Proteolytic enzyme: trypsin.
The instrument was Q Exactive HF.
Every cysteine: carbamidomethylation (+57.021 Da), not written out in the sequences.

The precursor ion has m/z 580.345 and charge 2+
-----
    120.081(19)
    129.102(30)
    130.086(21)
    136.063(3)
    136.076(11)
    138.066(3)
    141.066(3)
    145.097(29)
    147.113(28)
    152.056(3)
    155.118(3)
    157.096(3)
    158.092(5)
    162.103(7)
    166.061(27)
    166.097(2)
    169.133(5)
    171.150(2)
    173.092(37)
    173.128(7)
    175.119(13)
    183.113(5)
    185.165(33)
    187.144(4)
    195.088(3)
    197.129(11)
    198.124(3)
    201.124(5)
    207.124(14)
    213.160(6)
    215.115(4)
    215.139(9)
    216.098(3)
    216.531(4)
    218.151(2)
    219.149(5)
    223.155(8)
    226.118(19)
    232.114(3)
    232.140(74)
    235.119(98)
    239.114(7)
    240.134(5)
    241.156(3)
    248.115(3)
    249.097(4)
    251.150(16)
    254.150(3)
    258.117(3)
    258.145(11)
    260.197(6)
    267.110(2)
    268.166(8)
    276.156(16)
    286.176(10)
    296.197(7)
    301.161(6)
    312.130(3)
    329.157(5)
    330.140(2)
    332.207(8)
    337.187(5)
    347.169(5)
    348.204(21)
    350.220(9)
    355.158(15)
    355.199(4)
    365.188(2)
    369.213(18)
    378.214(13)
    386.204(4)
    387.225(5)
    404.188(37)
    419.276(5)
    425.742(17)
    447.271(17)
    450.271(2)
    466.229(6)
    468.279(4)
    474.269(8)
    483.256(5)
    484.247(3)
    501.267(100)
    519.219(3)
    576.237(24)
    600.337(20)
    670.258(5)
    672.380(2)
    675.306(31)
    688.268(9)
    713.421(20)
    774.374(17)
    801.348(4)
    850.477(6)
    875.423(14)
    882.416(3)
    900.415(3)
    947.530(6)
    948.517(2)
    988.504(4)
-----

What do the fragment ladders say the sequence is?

The precursor m/z of 580.345 at charge 2+ translates to a neutral mass of 1158.675 Da.

y ladder, starting at 19.018 for water plus a proton, read from the C-terminus:
y1 147.113: +128.095 = K
y2 276.156: +129.043 = E
y4 501.267: +225.111 = possibly P + Q (order not shown)
y5 600.337: +99.070 = V
y6 713.421: +113.084 = L/I
y7 850.477: +137.056 = H
y8 947.530: +97.053 = P
From the final y ion to the whole peptide (MH+): 212.15 = possibly L/I + V (order not shown)

The b-ion series, read from the N-terminus, with a start of 1.007 (one proton):
b2 213.160: +212.153 = possibly L/I + V (order not shown)
b4 447.271: +234.111 = possibly A + Y, or F + S, or H + P (order not shown)

What the steps support is (212.153 Da)PHLV(225.111 Da)EK; they leave the rest open. Leu and Ile weigh the same, so both are written L.

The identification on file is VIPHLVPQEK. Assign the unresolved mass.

212.153 = VI (calculated 212.152)
225.111 = PQ (calculated 225.111)
Its calculated mass is 1158.676 Da, and the precursor gives 1158.675.

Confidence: secure
Identified fragments:
147.113: y1
276.156: y2
501.267: y4
600.337: y5
713.421: y6
850.477: y7
425.742: y7^2
947.530: y8
474.269: y8^2
213.160: b2
447.271: b4
129.102: y1-H2O
130.086: y1-NH3
258.145: y2-H2O
386.204: y3-H2O
483.256: y4-H2O
348.204: y6-H2O^2
185.165: a2
419.276: a4
350.220: internal-HLV
355.158: internal-PQE
672.380: internal-PHLVPQ